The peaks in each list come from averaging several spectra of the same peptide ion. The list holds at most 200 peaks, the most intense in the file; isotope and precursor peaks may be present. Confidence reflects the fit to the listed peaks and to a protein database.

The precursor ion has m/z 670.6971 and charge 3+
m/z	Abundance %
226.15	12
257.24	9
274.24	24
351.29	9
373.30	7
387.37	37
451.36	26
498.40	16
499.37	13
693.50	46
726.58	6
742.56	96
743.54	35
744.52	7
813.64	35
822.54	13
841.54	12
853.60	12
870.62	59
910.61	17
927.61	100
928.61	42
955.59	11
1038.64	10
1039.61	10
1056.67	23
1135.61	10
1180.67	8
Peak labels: y2 +VR 274.24 | y3 +I 387.37 | y6 +NIQ 742.56 | y7 +A 813.64 | y8 +G 870.62 | y9 +G 927.61 | y10 +E 1056.67 | b4 451.36 | b4²⁺ 226.15 | b6 +IE 693.50 | y2-NH3 257.24 | y4-NH3 498.40 | y8-NH3 853.60 | y9-NH3 910.61 | y10-H2O 1038.64 | b11-NH3 1180.67 | y6 13C 743.54 | y9 13C 928.61
Leading candidate: IVHTIEFNEGGANIQIVR [0.99]
Formula: C89H144N26O27 | Calculated monoisotopic mass: 2009.0694 Da | Order not fixed by the main ion series: I1-T4, I5-E6, F7-N8, N13-Q15, V17-R18

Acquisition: The sample derives from Zea mays. The spectra were recorded with HCD fragmentation. The fragment scans are low resolution (about ±0.5 m/z).